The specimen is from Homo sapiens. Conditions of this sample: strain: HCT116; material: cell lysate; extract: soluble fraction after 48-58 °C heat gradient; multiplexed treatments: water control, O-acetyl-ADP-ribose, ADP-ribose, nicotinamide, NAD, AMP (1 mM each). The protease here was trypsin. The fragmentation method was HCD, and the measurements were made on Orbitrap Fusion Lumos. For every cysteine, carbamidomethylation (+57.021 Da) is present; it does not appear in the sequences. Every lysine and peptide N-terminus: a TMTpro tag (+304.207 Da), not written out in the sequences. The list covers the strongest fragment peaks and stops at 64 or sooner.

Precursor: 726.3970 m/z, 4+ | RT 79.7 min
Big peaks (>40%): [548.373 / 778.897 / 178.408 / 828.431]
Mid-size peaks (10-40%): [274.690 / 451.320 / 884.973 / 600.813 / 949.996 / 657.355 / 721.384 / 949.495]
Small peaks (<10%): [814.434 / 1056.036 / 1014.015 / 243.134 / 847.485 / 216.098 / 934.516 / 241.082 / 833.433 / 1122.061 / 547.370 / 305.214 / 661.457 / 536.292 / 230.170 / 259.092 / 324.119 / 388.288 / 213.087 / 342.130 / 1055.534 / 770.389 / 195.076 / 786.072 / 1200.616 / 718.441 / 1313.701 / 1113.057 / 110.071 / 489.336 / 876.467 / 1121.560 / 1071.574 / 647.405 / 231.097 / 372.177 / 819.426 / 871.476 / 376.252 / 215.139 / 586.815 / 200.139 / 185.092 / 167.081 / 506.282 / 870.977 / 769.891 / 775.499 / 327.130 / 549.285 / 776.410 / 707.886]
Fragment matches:
- y1+ +K, 451.320
- y2+ +P, 548.373
- y2++, 274.690
- y3+ +I, 661.457
- y4+ +N, 775.499
- b1+ +A, 376.252
- b2+ +L, 489.336
- b4+ +TG, 647.405
- b5+ +A, 718.441
- b6+ +E, 847.485
- b7+ +S, 934.516
- b8+ +H, 1071.574
- b8++, 536.292
- b9+ +E, 1200.616
- b9++, 600.813
- b10+ +L, 1313.701
- b10++, 657.355
- b11++ +Q, 721.384
- b12++ +D, 778.897
- b13++ +V, 828.431
- b14++ +L, 884.973
- b15++ +E, 949.495
- b16++ +E, 1014.015
- b18++ +TN, 1121.560
- b12-H2O++, 769.891
- b12-NH3++, 770.389
- b13-H2O++, 819.426
- b14-NH3++, 876.467
- b17-H2O++, 1055.534
- b17-NH3++, 1056.036
- b18-NH3++, 1113.057
- internal-ET-H2O, 213.087
- internal-LT, 215.139
- internal-TN, 216.098
- internal-ET, 231.097
- internal-EE-H2O, 241.082
- internal-EL, 243.134
- internal-EE, 259.092
- internal-LEE, 372.177
- Imm-H, 110.071
- intact tag, 305.214
- b15++ isotope, 949.996
- b18++ isotope, 1122.061
Suggested sequence: ALTGAESHELQDVLEETNIPK
Chance of being right: 99%
Formula: C114[13C]14H210N28[15N]4O43
Mass error: +0.3 ppm
Backbone bonds with an ion: 19 of 20
From protein: Lon protease homolog, mitochondrial (LONP1, P36776)
Species: Homo sapiens
Cleavage: one end was not made by the enzyme
Order not shown by the fragments: T3-G4